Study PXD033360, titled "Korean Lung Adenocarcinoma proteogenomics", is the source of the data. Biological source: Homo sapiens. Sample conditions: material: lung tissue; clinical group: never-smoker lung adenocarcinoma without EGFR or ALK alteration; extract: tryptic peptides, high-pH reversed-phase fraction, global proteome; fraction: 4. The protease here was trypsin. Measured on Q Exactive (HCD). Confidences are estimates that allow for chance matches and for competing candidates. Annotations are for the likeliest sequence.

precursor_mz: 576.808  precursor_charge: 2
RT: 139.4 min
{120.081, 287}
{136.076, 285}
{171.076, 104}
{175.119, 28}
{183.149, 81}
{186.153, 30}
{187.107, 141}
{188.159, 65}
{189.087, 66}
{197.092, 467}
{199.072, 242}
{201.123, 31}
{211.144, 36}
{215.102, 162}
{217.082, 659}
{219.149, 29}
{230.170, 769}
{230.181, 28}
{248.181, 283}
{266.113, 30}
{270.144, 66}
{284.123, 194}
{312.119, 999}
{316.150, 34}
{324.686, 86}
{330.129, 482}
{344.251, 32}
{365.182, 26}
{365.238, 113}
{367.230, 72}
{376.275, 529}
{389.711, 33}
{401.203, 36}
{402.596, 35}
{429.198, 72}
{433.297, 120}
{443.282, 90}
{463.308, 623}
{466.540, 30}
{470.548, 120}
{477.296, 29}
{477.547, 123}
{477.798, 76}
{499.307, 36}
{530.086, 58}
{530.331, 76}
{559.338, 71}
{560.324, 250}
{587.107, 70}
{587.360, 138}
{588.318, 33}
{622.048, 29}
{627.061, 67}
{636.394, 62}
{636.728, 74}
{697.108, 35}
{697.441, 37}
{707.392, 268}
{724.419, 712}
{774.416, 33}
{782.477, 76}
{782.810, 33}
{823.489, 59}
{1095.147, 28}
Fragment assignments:
- 120.081: immonium F
- 187.107: a2
- 189.087: internal-TD-CO
- 197.092: b2-H2O
- 199.072: internal-TD-H2O
- 215.102: b2
- 217.082: internal-TD
- 230.170: cleaved tag
- 312.119: b3-H2O
- 316.150: internal-TDV
- 330.129: b3
- 376.275: y1
- 401.203: a4
- 429.198: b4
- 463.308: y2
- 559.338: y3-H2O
- 560.324: y3-NH3
- 707.392: y4-NH3
- 724.419: y4
- 823.489: y5
Possible sequences: {"(ac)-ATDVFNSK(tmt)": "98%"}
Formula: C48[13C]4H82N11[15N]O17; Calculated mass: 1151.6025 Da; Explained intensity: 69%; Protein: Tumor necrosis factor alpha-induced protein 8 (TNFAIP8, O95379); Position in protein: 12-19